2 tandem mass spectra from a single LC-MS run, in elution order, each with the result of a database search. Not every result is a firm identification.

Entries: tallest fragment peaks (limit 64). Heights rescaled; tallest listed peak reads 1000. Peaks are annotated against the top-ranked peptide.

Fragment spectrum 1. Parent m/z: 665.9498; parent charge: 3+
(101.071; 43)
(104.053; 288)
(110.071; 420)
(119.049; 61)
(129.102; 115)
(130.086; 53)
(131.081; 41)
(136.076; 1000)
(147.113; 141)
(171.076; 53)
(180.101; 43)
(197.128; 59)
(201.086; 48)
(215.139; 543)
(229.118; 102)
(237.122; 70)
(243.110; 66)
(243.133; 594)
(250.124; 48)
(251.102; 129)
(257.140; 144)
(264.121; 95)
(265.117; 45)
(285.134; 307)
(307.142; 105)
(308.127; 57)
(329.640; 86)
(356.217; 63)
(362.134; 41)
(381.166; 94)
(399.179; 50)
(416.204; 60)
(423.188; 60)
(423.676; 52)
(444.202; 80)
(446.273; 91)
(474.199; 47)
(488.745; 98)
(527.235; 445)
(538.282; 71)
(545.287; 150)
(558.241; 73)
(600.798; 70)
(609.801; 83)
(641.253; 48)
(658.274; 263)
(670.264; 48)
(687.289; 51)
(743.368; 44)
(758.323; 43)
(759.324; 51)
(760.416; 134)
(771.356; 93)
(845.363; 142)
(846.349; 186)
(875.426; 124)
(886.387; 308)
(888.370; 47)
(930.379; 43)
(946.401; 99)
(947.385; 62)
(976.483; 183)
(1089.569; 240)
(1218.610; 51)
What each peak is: 147.113 y1, 307.142 y2, 444.202 y3, 558.241 y4, 687.289 y5, 758.323 y6, 845.363 y7, 423.188 y7 2+, 946.401 y8, 285.134 b2, 399.179 b3, 527.235 b4, 264.121 b4 2+, 658.274 b5, 329.640 b5 2+, 771.356 b6, 886.387 b7, 129.102 y1-H2O, 130.086 y1-NH3, 670.264 y5-NH3, 381.166 b3-H2O, 641.253 b5-NH3, 257.140 a2, 743.368 a6, 201.086 int(AE), 229.118 int(LD), 237.122 int(YT-CO), 243.110 int(NQ), 265.117 int(YT), 101.071 Q immonium, 104.053 M immonium, 110.071 H immonium, 136.076 Y immonium, 759.324 y6 iso1
Sequences that fit:
1. HFNQMLDYTSAENHC[Carbamidomethyl]K picked at isotope +1 30%
Precursor neutral mass: 1994.828 Da (M+1 peak)

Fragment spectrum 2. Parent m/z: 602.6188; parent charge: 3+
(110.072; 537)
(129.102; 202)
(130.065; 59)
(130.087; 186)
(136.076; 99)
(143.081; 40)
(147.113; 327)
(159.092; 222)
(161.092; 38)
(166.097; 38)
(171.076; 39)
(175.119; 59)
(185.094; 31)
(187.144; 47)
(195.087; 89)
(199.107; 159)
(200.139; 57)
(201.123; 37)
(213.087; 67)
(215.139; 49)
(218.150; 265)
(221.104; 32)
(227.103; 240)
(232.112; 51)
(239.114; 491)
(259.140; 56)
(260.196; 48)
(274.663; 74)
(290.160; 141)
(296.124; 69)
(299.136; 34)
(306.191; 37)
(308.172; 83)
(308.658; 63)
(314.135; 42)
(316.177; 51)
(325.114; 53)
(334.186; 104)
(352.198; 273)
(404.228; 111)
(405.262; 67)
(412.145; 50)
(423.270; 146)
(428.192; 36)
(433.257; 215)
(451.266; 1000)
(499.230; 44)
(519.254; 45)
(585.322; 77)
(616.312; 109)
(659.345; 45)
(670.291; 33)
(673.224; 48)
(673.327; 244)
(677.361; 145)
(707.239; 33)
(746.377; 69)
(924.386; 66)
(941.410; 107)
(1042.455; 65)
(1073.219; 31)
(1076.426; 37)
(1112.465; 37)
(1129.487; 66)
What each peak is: 147.113 y1, 218.150 y2, 404.228 y3, 519.254 y4, 616.312 y5, 308.658 y5 2+, 673.327 y6, 941.410 y9, 1042.455 y10, 1129.487 y11, 239.114 b2, 352.198 b3, 451.266 b4, 274.663 b5 2+, 677.361 b6, 129.102 y1-H2O, 130.087 y1-NH3, 200.139 y2-H2O, 201.123 y2-NH3, 924.386 y9-NH3, 1112.465 y11-NH3, 221.104 b2-H2O, 334.186 b3-H2O, 433.257 b4-H2O, 659.345 b6-H2O, 746.377 b7-H2O, 423.270 a4, 185.094 int(PD-CO), 187.144 int(TI-CO), 199.107 int(PE-CO), 213.087 int(PD), 215.139 int(TI), 227.103 int(PE), 296.124 int(PES-H2O), 314.135 int(PES), 110.072 H immonium, 159.092 W immonium
Sequences that fit:
1. HTIVPESTD[Dehydrated]GNGPDWAK 85%
Theoretical neutral mass: 1804.8380 Da
Intensity explained: 80%
Precursor neutral mass: 1804.835 Da

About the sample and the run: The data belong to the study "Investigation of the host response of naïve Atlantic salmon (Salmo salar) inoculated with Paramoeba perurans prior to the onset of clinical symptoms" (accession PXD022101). The material is from Salmo salar. The enzyme used for digestion was trypsin. The measurements used Q Exactive as the mass spectrometer and HCD for fragmentation.